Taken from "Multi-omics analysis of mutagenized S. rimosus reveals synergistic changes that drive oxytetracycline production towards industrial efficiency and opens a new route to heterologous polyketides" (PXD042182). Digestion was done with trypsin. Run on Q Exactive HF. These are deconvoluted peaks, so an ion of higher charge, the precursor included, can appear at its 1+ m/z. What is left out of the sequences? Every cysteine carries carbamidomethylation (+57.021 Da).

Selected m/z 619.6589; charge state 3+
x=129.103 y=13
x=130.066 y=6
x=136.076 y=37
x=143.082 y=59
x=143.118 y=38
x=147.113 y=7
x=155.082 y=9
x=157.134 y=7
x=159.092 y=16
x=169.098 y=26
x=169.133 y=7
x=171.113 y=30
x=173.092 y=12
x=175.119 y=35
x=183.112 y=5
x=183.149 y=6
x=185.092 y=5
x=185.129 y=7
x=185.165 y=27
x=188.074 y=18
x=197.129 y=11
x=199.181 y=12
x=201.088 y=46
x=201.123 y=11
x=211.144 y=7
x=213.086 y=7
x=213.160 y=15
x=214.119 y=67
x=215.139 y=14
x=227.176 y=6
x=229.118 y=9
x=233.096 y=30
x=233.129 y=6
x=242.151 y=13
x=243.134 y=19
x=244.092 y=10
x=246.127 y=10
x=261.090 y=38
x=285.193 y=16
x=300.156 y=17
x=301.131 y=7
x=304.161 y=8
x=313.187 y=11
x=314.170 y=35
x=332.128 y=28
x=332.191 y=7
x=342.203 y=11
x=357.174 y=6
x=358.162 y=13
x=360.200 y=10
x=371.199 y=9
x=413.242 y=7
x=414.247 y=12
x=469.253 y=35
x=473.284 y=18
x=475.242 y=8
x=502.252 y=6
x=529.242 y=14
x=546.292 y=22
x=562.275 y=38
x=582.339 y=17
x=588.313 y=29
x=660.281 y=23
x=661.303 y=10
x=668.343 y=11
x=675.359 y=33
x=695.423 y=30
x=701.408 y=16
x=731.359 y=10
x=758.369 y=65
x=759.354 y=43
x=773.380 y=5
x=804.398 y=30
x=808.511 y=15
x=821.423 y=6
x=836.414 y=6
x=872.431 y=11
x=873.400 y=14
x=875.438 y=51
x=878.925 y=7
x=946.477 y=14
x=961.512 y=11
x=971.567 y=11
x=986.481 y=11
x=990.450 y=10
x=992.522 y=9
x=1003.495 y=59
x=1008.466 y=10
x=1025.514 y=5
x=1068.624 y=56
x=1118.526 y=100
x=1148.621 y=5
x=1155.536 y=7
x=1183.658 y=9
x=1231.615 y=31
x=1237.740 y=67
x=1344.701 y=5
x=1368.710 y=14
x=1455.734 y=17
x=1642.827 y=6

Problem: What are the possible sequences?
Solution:
- AAAVAELLDGAAEISYHR, 90%

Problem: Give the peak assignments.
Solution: 175.119 -> y(1), 475.242 -> y(3), 562.275 -> y(4), 675.359 -> y(5), 804.398 -> y(6), 875.438 -> y(7), 946.477 -> y(8), 1003.495 -> y(9), 502.252 -> y(9) 2+, 1118.526 -> y(10), 1231.615 -> y(11), 1344.701 -> y(12), 143.082 -> b(2), 214.119 -> b(3), 313.187 -> b(4), 986.481 -> y(9)-NH3, 1455.734 -> y(13)-H2O, 285.193 -> a(4), 242.151 -> internal AAV, 244.092 -> internal DGA, 300.156 -> internal VAE, 314.170 -> internal AEL, 342.203 -> internal LLD, 413.242 -> internal VAEL, 136.076 -> imm. Y

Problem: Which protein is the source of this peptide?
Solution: Uridine phosphorylase (udp, A0ABY3ZF23), residues 29 to 46.

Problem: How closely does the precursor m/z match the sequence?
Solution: Referenced to the computed m/z of 619.6549, the error is +6.5 ppm.